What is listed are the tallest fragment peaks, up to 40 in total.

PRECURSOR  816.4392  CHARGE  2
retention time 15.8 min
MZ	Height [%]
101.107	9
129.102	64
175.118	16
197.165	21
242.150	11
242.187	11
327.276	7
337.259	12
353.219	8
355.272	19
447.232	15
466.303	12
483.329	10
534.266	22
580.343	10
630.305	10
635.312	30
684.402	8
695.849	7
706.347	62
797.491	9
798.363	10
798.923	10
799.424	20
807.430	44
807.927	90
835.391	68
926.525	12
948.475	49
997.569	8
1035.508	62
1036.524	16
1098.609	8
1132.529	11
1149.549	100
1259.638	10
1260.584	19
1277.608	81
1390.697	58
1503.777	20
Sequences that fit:
- KLLQNSLEATSGNTR: secure
Molecular formula: C67H118N22O25 | Calculated monoisotopic mass: 1630.8638 Da | Explained intensity: 85% | Protein: Isoprenyl transferase (Amuc_1193, B2URD3) | Location: 114-128 | Taxon: Akkermansia muciniphila | Stretches of unproven order: G12-T14
Fragment ions: 101.11: a1 | 175.12: y1 | 242.15: int LQ | 242.19: b2 | 327.28: a3 | 337.26: b3-18 | 355.27: b3 | 447.23: y4 | 466.30: b4-17 | 483.33: b4 | 534.27: y5 | 580.34: b5-17 | 630.31: y12-18^2 | 635.31: y6 | 684.40: b6 | 695.85: y13^2 | 706.35: y7 | 797.49: b7 | 807.43: prec-18^2 | 807.93: prec-17^2 | 835.39: y8 | 926.53: b8 | 948.48: y9 | 997.57: b9 | 1035.51: y10 | 1098.61: b10 | 1132.53: y11-17 | 1149.55: y11 | 1260.58: y12-17 | 1277.61: y12 | 1390.70: y13 | 1503.78: y14

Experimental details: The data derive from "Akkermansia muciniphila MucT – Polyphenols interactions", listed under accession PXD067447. Sample: Akkermansia muciniphila ATCC BAA-835. The sample: strain: MucT (ATCC BAA-835); material: cells; medium: basal medium; treatment: vehicle control; time: 21 h. Digestion of the proteins employed trypsin. Note that the data were acquired on Orbitrap Exploris 480 with HCD fragmentation.